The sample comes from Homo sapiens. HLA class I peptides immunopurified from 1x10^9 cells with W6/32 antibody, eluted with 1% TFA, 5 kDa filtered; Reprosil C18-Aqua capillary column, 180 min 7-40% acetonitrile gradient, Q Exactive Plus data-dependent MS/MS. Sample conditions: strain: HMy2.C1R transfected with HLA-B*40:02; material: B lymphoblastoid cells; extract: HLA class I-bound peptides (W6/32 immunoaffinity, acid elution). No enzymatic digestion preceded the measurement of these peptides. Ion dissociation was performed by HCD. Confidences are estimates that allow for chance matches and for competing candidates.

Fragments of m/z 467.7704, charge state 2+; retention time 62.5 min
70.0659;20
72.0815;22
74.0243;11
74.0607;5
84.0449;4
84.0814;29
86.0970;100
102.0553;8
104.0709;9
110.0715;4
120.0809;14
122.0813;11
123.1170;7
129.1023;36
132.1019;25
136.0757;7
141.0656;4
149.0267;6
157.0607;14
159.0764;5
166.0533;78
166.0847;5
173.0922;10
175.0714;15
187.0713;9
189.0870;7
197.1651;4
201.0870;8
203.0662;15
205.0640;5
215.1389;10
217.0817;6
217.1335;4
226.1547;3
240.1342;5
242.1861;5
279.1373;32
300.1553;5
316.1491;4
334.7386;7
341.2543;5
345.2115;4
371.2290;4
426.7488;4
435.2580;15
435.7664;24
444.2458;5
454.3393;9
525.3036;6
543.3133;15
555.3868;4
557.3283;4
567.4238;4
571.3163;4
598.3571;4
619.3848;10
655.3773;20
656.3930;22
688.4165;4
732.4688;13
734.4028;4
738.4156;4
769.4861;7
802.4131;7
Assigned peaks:
  166.0533 y1 +M[Oxidation]
  279.1373 y2 +L
  619.3848 y5 +KVI
  732.4688 y6 +L
  203.0662 b2 +SD
  316.1491 b3 +L
  444.2458 b4 +K
  543.3133 b5 +V
  656.3930 b6 +I
  769.4861 b7 +L
  102.0553 y1-CH4SO
  215.1389 y2-CH4SO
  555.3868 y5-CH4SO
  525.3036 b5-H2O
  175.0714 a2
  435.7664 p-CH4SO++
  242.1861 internal-LK
  341.2543 internal-LKV
  454.3393 internal-LKVI
  72.0815 Imm-V
  84.0814 Imm-K-NH3
  86.0970 Imm-L/I
Call: SDLKVILM[Oxidation]
Probability: 90%
PTMs: oxidation on M8
Calculated mass: 933.5205 Da
Matched intensity: 56%
Bond coverage: 6 of 7
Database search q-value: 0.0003
From protein: ATP-dependent DNA/RNA helicase DHX36 (DHX36, Q9H2U1)
Species: Homo sapiens
Order not shown by the fragments: S1-D2
Probably mixed in: KELGGLGM[Oxidation]L, 2+, precursor 467.26. Ions: y1 132.1019, b3 371.2290, b6 598.3571, b7 655.3773, b8 802.4131